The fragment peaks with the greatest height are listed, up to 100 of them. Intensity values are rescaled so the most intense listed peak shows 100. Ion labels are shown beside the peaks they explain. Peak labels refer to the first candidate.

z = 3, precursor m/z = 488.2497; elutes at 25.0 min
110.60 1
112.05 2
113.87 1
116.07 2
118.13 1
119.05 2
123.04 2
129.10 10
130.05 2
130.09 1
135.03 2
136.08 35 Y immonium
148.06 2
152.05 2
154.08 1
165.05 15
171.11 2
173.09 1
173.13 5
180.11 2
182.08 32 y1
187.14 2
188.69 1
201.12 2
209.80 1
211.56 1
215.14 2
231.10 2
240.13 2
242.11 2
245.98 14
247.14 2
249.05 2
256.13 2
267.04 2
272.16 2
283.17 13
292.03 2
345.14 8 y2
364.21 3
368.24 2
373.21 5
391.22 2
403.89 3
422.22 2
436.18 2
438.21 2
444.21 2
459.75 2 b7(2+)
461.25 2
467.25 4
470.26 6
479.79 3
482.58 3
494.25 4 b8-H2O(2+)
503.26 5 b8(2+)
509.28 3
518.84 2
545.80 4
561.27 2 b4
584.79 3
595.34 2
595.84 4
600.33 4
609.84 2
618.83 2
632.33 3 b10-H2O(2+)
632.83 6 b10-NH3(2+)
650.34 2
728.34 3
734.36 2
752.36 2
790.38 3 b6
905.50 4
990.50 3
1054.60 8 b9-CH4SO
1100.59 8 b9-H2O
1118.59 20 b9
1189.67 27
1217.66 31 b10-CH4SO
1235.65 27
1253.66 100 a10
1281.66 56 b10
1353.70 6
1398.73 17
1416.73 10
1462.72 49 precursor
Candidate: RM(ox)KETQKSIYY [confident, 99%]
Elemental formula: C64H103N17O20S; Theoretical neutral mass: 1461.7286 Da; Explained intensity: 57%; Bond coverage: 6 of 10; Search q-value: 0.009; Taxon: Homo sapiens; Observed mass: 1461.727 Da

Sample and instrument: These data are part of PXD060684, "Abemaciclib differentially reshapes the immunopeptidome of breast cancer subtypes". The specimen is from Homo sapiens. Conditions of this sample: strain: CAMA-1; material: cell line; health: breast adenocarcinoma (HR+); treatment: abemaciclib. Digestion enzyme: none used. The instrument was LTQ FT.